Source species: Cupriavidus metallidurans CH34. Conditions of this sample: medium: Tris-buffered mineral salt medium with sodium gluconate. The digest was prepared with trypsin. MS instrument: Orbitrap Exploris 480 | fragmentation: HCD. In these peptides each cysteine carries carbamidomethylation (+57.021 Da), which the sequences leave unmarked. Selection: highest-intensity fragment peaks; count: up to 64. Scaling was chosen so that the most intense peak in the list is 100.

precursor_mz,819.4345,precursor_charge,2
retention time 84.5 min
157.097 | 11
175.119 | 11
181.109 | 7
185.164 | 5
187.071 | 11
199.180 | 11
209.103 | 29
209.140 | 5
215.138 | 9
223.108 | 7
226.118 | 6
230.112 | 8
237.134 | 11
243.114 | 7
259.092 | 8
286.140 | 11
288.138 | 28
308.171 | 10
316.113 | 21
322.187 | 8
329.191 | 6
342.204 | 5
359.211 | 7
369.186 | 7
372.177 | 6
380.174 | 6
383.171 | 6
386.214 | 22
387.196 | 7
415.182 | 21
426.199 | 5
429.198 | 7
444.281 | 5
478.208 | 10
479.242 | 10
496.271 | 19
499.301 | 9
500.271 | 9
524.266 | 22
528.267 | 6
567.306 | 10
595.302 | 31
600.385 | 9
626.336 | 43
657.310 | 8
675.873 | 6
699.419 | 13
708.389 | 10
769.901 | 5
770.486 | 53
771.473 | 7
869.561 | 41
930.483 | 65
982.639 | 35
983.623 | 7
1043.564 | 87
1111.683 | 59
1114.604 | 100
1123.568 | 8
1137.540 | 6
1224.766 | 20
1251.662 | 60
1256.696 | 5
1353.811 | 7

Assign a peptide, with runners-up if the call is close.
  VGMVHAICASLIGPGR, near certain

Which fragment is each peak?
* 175.12 = y1
* 329.19 = y3
* 386.21 = y4
* 499.30 = y5
* 699.42 = y7
* 930.48 = y9
* 1043.56 = y10
* 1114.60 = y11
* 1251.66 = y12
* 626.34 = y12 2+
* 675.87 = y13 2+
* 769.90 = y15 2+
* 157.10 = b2
* 288.14 = b3
* 524.27 = b5
* 595.30 = b6
* 708.39 = b7
* 369.19 = y4-NH3
* 496.27 = a5
* 567.31 = a6
* 181.11 = int(HA-CO)
* 209.10 = int(HA)
* 209.14 = int(VH-CO)
* 237.13 = int(VH)
* 308.17 = int(VHA)
* 322.19 = int(HAI)
Likely also present: VGEEIEIVGIRPTVK/2 at m/z 819.97, with b3 286.14, b4 415.18, y4 444.28, b5 528.27, y5 600.39, b6 657.31, y7 770.49, y8 869.56, y9 982.64, y10 1111.68, y11 1224.77, y12 1353.81